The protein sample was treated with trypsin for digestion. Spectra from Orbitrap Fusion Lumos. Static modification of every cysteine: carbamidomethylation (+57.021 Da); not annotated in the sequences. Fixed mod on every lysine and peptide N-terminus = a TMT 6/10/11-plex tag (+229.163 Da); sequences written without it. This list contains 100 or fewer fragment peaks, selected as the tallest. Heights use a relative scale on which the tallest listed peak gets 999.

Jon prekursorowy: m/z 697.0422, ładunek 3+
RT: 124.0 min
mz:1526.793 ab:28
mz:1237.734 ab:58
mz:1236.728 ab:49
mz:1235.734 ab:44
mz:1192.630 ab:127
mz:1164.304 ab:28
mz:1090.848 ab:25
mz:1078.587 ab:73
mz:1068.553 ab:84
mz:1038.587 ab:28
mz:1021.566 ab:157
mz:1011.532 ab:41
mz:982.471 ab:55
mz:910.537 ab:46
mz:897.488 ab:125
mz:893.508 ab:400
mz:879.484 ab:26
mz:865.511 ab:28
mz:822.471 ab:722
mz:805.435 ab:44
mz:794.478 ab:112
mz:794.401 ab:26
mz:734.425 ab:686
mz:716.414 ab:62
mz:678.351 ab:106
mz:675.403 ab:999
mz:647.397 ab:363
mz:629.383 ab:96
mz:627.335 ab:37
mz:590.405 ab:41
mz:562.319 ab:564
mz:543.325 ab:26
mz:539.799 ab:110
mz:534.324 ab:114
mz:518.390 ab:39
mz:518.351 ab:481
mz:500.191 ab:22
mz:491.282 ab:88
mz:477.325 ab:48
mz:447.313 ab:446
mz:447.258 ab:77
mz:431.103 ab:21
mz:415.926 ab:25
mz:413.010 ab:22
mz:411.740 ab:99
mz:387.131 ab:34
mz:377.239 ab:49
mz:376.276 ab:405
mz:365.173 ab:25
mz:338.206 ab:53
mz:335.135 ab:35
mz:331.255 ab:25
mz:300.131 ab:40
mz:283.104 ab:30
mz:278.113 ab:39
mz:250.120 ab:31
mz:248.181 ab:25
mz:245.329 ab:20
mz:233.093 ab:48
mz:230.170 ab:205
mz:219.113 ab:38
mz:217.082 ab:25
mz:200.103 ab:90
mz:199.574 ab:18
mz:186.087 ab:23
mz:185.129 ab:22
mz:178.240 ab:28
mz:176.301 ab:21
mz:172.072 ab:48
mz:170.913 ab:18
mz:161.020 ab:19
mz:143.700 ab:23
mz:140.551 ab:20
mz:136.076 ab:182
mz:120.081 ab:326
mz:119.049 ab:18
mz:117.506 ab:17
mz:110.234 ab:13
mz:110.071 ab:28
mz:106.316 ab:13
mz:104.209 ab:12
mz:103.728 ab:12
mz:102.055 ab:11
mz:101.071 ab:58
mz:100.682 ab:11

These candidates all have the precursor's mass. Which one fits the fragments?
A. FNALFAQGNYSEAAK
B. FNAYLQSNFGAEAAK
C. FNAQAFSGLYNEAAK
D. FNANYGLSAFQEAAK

It is A, FNALFAQGNYSEAAK. Looking at matched b and y ions, we get 17 for A, 7 for B, 7 for C and 7 for D.

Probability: 0.99
Annotation: b4 at 675.40, b5 at 822.47, y5 at 734.43, b3 at 562.32, y3 at 518.35, y2 at 447.31, y1 at 376.28, b6 at 893.51, y4 at 647.40, immonium F at 120.08, whole tag at 230.17, immonium Y at 136.08, b7 at 1021.57, b9 at 1192.63, y6 at 897.49, a3 at 534.32, a5 at 794.48, y4-H2O at 629.38, internal-AQ at 200.10, b2 at 491.28, y8 at 1068.55, b8 at 1078.59, y5-H2O at 716.41, immonium Q at 101.07, b1 at 377.24, internal-GN at 172.07, y7 at 1011.53, internal-QGN at 300.13, internal-NY at 278.11, internal-FA at 219.11, internal-GNY at 335.14, internal-NY-CO at 250.12, a6 at 865.51, y6-H2O at 879.48, internal-SE at 217.08, internal-NA at 186.09, internal-AL at 185.13, immonium E at 102.06